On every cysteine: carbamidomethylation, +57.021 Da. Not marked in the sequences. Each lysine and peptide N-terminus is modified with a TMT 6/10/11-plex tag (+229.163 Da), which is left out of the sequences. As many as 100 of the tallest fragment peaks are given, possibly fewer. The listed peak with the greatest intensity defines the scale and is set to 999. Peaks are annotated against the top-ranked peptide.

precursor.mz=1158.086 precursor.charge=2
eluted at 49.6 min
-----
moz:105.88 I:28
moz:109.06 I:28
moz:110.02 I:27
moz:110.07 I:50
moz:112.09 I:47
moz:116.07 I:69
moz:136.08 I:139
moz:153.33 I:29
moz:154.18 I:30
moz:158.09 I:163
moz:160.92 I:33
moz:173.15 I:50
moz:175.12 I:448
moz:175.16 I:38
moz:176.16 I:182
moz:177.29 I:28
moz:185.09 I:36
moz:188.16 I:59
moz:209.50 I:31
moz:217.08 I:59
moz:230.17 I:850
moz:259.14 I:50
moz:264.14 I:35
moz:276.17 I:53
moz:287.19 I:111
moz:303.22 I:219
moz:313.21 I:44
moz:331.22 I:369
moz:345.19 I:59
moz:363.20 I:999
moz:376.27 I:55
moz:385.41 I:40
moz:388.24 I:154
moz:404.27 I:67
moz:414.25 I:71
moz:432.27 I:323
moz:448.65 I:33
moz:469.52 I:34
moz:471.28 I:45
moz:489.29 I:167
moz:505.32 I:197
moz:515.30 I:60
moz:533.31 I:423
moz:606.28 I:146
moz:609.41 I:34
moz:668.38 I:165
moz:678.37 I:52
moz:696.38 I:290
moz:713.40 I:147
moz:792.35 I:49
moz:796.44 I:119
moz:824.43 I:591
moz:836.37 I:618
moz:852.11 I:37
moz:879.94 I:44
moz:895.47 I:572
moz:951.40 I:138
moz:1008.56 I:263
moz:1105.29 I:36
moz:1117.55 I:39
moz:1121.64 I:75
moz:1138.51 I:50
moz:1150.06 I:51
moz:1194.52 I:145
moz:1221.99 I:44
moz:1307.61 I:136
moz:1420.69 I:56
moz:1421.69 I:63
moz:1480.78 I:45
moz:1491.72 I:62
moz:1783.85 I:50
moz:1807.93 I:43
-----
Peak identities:
- 175.12: y1 +R
- 276.17: y2 +T
- 363.20: y3 +S
- 606.28: y5 +QD
- 836.37: y7 +TE
- 951.40: y8 +D
- 1194.52: y11 +GSV
- 1307.61: y12 +L
- 1420.69: y13 +L
- 1491.72: y14 +A
- 331.22: b1 +T
- 432.27: b2 +T
- 533.31: b3 +T
- 696.38: b4 +Y
- 824.43: b5 +Q
- 895.47: b6 +A
- 1008.56: b7 +L
- 1121.64: b8 +L
- 158.09: y1-NH3
- 259.14: y2-NH3
- 345.19: y3-H2O
- 414.25: b2-H2O
- 515.30: b3-H2O
- 678.37: b4-H2O
- 303.22: a1
- 404.27: a2
- 505.32: a3
- 668.38: a4
- 796.44: a5
- 217.08: int DT
- 112.09: imm R-NH3
- 136.08: imm Y
- 230.17: cleaved tag
- 1421.69: y13 iso1
Peptide: TTTYQALLGSVDTEQDSTR
ID confidence: very strong, 99%
Also possible: none in contention
Molecular formula: C94[13C]4H160N25[15N]O38
Calculated mass: 2314.1491 Da
Backbone bonds with an ion: 14 of 18
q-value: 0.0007
Taxon: Mus musculus
Neutral mass: 2314.157 Da

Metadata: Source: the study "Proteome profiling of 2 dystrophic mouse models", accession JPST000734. Sampled organism(s): Mus musculus. Digestion was done with trypsin. MS2 spectra: HCD, acquired on Q Exactive.